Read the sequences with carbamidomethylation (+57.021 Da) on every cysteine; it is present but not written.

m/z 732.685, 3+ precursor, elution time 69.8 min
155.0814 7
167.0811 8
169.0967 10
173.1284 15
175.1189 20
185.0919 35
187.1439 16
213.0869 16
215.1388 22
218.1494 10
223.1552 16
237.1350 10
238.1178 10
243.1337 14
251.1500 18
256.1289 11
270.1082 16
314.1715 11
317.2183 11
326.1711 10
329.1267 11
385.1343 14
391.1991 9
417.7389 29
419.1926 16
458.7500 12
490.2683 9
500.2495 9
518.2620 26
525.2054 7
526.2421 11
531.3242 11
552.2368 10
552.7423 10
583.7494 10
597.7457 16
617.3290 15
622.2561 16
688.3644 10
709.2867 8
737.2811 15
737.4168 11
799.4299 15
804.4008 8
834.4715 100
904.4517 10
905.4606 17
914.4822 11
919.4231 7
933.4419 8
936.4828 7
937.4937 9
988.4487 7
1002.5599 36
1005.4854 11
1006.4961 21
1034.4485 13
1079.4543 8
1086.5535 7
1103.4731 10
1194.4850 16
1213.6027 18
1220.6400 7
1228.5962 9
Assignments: y2 +AK at 218.15, y3 +V at 317.22, y7 at 737.42, y8 +P at 834.47, y8++ at 417.74, y10 +PA at 1002.56, b2 +DP at 213.09, b3 +G at 270.11, b4 +D at 385.13, b7 +SQH at 737.28, b10 +PSL at 1034.45, b11 +C at 1194.49, b11++ at 597.75, a2 at 185.09, a7 at 709.29, int. PGT-H2O at 238.12, int. PGT at 256.13, int. CPA at 329.13, int. PGTY at 419.19, int. PGTYV at 518.26, int. PGTYVV at 617.33, int. PGDSQH at 622.26
Proposed sequence: DPGDSQHPSLCPAPGTYVVAK 99%
Mods: only the fixed ones
Elemental formula: C95H146N26O32S
Theoretical neutral mass: 2195.0317 Da
Matched intensity: 49%
Bonds covered: 10 of 20
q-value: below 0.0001
Protein match: Poly(3-hydroxyalkanoate) polymerase (phaC, Q5LTW8)
Position in protein: 577-597
Organism: Ruegeria pomeroyi
Neutral mass: 2195.033 Da

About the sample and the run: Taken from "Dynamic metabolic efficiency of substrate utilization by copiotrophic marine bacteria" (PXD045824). Species listed for the study: Alteromonas macleodii and Ruegeria pomeroyi DSS-3. Conditions of this sample: strain: DSS-3; material: cells; medium: glucose + acetate. The digestion used trypsin. Acquisition instrument: Orbitrap Fusion.